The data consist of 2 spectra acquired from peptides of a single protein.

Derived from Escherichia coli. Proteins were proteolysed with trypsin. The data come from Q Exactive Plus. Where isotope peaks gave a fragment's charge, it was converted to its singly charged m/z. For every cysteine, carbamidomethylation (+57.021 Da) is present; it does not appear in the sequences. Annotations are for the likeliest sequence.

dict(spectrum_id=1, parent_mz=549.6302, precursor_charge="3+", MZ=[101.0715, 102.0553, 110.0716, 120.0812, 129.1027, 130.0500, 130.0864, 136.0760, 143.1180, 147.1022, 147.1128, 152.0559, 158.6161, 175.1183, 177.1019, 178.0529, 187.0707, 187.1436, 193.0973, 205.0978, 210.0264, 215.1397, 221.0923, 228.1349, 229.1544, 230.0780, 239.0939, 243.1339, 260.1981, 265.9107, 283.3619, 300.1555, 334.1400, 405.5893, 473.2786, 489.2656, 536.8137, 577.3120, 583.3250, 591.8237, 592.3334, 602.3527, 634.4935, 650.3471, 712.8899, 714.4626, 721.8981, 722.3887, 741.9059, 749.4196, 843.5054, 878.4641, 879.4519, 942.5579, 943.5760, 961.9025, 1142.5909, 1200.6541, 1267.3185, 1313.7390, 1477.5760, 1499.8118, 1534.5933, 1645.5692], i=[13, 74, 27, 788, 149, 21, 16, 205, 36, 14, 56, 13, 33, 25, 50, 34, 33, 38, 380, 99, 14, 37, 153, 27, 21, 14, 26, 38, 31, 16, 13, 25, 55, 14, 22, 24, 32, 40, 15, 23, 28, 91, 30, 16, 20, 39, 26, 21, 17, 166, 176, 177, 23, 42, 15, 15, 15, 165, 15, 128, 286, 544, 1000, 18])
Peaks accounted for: 120.0812 -> imm. F | 1499.8118 -> y13 | 843.5054 -> y7 | 1200.6541 -> y10 | 129.1027 -> y1-H2O | 1313.7390 -> y11 | 205.0978 -> b2 | 102.0553 -> imm. E | 147.1128 -> y1 | 334.1400 -> b3 | 177.1019 -> a2 | 714.4626 -> y6 | 721.8981 -> y12^2 | 300.1555 -> GEI internal | 591.8237 -> y10-H2O^2 | 712.8899 -> y12-H2O^2 | 130.0864 -> y1-NH3 | 101.0715 -> imm. Q
Top hit: FGEIEEVELGRIQK (99%)

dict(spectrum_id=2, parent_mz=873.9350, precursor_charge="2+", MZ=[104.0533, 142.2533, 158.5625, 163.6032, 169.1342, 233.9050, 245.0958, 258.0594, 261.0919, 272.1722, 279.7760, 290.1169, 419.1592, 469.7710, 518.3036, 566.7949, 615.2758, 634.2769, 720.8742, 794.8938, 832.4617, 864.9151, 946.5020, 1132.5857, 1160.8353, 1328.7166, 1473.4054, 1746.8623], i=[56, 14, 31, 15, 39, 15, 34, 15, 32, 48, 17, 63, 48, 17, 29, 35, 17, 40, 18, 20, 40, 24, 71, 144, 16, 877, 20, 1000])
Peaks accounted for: 1746.8623 -> precursor | 1328.7166 -> y11 | 1132.5857 -> y9 | 946.5020 -> y8 | 290.1169 -> b3 | 104.0533 -> imm. M | 419.1592 -> b4 | 272.1722 -> y2 | 832.4617 -> y7 | 566.7949 -> y9^2 | 518.3036 -> y4 | 864.9151 -> precursor-H2O^2 | 794.8938 -> y13^2 | 720.8742 -> y12-NH3^2 | 615.2758 -> b6
Top hit: SAMEPVWNGKEFVPR (99%)

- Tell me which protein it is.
  Dihydrolipoyllysine-residue acetyltransferase component of pyruvate dehydrogenase complex (aceF, P06959).

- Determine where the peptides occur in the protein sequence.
  FGEIEEVELGRIQK (397-410), SAMEPVWNGKEFVPR (578-592).

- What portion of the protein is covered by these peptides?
  29 of 630 residues covered (5%).